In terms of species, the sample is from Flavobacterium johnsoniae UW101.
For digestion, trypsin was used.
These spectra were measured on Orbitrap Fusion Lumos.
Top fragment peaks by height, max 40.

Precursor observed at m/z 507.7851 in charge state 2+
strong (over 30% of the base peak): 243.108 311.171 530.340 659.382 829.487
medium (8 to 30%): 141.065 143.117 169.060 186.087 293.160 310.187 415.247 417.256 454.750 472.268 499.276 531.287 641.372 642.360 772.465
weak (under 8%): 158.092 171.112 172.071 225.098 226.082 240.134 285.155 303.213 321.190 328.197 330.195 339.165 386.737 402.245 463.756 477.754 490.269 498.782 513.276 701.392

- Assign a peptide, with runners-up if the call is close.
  {"ANGIELNRK": "very strong, 99%"}

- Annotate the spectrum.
  303.213 = y2; 417.256 = y3; 530.340 = y4; 659.382 = y5; 330.195 = y5^2; 772.465 = y6; 386.737 = y6^2; 829.487 = y7; 415.247 = y7^2; 472.268 = y8^2; 186.087 = b2; 243.108 = b3; 641.372 = y5-H2O; 642.360 = y5-NH3; 321.190 = y5-H2O^2; 463.756 = y8-NH3^2; 169.060 = b2-NH3; 225.098 = b3-H2O; 226.082 = b3-NH3; 339.165 = b4-NH3; 158.092 = a2; 498.782 = prec-H2O^2; 499.276 = prec-NH3^2; 143.117 = internal GI-CO; 171.112 = internal GI; 172.071 = internal NG; 285.155 = internal NGI; 513.276 = internal ELNR

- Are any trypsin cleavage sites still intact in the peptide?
  The peptide has 1, after R8.

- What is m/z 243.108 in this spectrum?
  That peak, m/z 243.108, is b3: the first 3 residues (ANG), charge 1+.

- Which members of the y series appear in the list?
  y2, y3, y4, y5, y6, y7 and y8.

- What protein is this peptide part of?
  Large ribosomal subunit protein bL20 (rplT, A5FP04), residues 85 to 93.